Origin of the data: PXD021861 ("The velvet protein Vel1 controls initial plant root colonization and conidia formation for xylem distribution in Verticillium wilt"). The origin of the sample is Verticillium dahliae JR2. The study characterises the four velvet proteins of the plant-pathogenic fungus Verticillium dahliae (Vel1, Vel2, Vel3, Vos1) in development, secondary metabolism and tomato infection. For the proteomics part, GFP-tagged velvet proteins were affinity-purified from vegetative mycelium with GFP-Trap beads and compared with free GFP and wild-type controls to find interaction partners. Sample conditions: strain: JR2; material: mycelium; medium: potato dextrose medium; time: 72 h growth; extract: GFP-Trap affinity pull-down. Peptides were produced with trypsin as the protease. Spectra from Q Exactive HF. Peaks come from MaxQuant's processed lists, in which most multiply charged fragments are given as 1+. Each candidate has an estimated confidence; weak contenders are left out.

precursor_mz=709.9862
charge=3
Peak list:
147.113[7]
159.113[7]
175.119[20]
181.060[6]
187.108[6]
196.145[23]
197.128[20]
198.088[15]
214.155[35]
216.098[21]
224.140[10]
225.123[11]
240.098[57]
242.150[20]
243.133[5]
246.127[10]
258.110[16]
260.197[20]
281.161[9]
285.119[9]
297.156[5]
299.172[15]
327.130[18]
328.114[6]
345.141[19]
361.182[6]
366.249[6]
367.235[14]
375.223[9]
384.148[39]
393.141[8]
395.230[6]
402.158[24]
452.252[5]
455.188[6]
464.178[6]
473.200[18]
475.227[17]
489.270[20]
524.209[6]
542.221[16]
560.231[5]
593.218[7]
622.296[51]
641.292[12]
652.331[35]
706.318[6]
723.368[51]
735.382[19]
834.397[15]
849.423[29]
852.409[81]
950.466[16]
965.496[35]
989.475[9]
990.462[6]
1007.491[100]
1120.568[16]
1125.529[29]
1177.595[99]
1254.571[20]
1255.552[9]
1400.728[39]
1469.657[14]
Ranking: {"[+42.0106]-SQSGASVSQEC[+57.0215]IEAYNDLK": "99%"}
PTMs: acetylation on the N-terminus and carbamidomethylation on C11; Chemical formula: C87H138N24O36S; Precursor error: -2.8 ppm; Matched intensity: 50%; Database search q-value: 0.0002; Taxon: Verticillium dahliae; Residues the ladder does not order: S1-Q2, S8-Q9
Matched peaks: y7 852.409 | b2-H2O 240.098 | y6 723.368 | b4-H2O 384.148 | y5 652.331 | y8 965.496 | y9 1125.529 | b4 402.158 | int(QS) 216.098 | y2 260.197 | y4 489.270 | y10 1254.571 | b3 345.141 | b5 473.200 | b3-H2O 327.130 | b2 258.110 | b6-H2O 542.221 | int(QS-H2O) 198.088 | y7-H2O 834.397 | y12 1469.657 | b7-H2O 641.292 | int(IE-H2O) 225.123 | y3 375.223 | int(YND) 393.141 | int(SV-CO) 159.113 | y1 147.113 | int(AYND) 464.178 | b3-NH3 328.114 | b5-H2O 455.188 | int(SV) 187.108 | int(IE) 243.133 | b6 560.231